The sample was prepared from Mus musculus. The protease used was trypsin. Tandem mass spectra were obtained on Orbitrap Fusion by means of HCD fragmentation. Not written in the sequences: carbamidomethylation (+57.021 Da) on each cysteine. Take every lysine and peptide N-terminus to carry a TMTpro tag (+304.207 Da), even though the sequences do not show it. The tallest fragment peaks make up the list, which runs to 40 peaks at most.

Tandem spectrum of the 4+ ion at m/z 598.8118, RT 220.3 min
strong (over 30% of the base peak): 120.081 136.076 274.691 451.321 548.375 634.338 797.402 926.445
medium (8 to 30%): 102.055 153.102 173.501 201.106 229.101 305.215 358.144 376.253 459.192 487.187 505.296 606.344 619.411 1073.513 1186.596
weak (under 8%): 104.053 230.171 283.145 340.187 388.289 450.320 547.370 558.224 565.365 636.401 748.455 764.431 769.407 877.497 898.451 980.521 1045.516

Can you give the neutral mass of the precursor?
The expression (m/z − 1.00728) × 4 evaluates to 2391.218 Da.

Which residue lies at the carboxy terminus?
The residue is lysine (K).

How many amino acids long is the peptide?
The peptide is 15 residues long.

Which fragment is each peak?
102.055	E immonium
104.053	M immonium
120.081	F immonium
136.076	Y immonium
201.106	int(PM-CO)
229.101	int(PM)
274.691	y2²⁺
305.215	whole tag
358.144	int(PME)
376.253	b1
451.321	y1
459.192	int(TPME)
487.187	int(PMEE)
505.296	b2
548.375	y2
558.224	int(PMEEA)
606.344	a3
619.411	y3
634.338	b3
748.455	y4
769.407	a4
797.402	b4
877.497	y5
898.451	a5
926.445	b5
1045.516	a6
1073.513	b6
1186.596	b7

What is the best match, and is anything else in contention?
{"AEEYEFLTPMEEAPK": "confident"}

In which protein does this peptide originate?
Rho GDP-dissociation inhibitor 1 (Arhgdia, Q99PT1), residues 153 to 167.

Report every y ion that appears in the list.
y1, y2, y3, y4 and y5.